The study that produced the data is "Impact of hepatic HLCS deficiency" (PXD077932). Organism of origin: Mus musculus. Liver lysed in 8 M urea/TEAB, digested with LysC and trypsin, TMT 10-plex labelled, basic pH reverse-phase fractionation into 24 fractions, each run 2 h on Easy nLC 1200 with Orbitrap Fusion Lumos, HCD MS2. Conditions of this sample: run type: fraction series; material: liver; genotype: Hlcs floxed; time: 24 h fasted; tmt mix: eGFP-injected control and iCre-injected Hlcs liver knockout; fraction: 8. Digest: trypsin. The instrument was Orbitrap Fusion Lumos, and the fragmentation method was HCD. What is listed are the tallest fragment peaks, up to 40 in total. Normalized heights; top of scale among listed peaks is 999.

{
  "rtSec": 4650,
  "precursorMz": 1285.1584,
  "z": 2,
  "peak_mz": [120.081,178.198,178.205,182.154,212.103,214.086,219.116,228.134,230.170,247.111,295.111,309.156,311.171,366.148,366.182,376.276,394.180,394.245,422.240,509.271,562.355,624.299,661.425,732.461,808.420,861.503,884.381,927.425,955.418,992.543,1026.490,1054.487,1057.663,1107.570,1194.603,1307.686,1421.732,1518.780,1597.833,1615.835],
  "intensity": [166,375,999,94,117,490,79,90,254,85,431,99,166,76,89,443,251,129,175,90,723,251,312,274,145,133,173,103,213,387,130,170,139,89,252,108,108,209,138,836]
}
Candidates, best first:
1. FM(ox)VQTIFAPPNISDMEAVWK(tmt) [0.99]
Mods: oxidation on M2 and a TMT 6/10/11-plex tag on K20
Monoisotopic mass: 2568.2959 Da
Explained intensity: 66%
Bond coverage: 14 of 19
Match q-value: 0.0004
From protein: Vesicle-associated membrane protein-associated protein A (Vapa, Q9WV55)
Position in protein: 95-114
Neutral mass: 2568.302 Da
Stretches of unproven order: F1-M2, Q4-A8
Explained peaks:
1615.835: y12
562.355: y2
376.276: y1
295.111: b2
992.543: y6
661.425: y3
732.461: y4
230.170: whole tag
1194.603: y8
394.180: b3
624.299: PPNISD internal
1518.780: y11
422.240: PPNI internal
120.081: imm. F
808.420: y12(2+)
1597.833: y12-H2O
861.503: y5
212.103: PN internal
1307.686: y9
1421.732: y10
309.156: PPN internal
228.134: VQ internal
509.271: PPNIS internal
1107.570: y7
366.182: a3
247.111: M(ox)V internal
219.116: M(ox)V-CO internal